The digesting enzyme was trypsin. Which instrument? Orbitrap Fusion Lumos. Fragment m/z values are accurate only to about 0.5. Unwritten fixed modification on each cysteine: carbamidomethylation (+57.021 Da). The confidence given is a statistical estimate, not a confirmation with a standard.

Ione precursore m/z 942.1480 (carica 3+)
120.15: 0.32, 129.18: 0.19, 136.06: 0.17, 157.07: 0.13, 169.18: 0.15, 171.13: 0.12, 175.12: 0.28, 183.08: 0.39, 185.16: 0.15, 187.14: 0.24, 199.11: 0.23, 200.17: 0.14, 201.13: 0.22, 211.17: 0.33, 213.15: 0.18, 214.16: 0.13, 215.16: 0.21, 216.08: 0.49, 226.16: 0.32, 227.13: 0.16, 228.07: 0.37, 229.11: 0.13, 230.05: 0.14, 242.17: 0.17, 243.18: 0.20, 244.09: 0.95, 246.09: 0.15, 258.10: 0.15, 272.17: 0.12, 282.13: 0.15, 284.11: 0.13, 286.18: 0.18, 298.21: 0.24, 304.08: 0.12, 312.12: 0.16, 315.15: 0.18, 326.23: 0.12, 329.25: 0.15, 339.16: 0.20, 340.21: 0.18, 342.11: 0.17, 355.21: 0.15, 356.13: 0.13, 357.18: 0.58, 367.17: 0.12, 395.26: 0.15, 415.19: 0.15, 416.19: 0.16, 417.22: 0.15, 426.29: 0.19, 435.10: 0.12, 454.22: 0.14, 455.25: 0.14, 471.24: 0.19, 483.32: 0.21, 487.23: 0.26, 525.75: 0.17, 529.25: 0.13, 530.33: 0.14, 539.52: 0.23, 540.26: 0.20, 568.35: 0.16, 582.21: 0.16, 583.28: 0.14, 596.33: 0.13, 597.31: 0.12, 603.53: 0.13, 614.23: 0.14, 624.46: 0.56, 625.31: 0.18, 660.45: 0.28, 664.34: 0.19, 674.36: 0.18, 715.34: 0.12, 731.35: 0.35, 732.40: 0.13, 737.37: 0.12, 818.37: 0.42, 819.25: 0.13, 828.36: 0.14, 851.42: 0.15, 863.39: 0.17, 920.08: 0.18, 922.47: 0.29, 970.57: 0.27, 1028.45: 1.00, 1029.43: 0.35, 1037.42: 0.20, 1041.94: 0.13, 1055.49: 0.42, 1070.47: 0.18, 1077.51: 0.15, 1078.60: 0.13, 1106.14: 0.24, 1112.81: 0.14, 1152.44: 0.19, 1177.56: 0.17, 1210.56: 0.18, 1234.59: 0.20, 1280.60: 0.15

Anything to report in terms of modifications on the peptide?
No reportable modification.

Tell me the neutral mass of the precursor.
2823.422 Da, from (m/z − 1.00728) × 3.

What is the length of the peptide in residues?
Residues: 25.

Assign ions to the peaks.
175.12 = y1; 416.19 = y3; 487.23 = y4; 624.46 = y5; 737.37 = y6; 851.42 = y7; 426.29 = y7(2+); 922.47 = y8; 1077.51 = y19(2+); 1177.56 = y21(2+); 1234.59 = y22(2+); 244.09 = b2; 357.18 = b3; 471.24 = b4; 157.07 = y1-H2O; 286.18 = y2-NH3; 226.16 = b2-H2O; 339.16 = b3-H2O; 454.22 = b4-NH3; 582.21 = b5-H2O; 216.08 = a2; 120.15 = F immonium; 625.31 = y5 iso1

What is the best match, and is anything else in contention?
NELNEAAETLANFLKDEANIHAIQR (99%)

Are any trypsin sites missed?
Yes, 1: after K15.

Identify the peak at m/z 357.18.
Peak at m/z 357.18, assigned b3: the first 3 residues (NEL), charge 1+.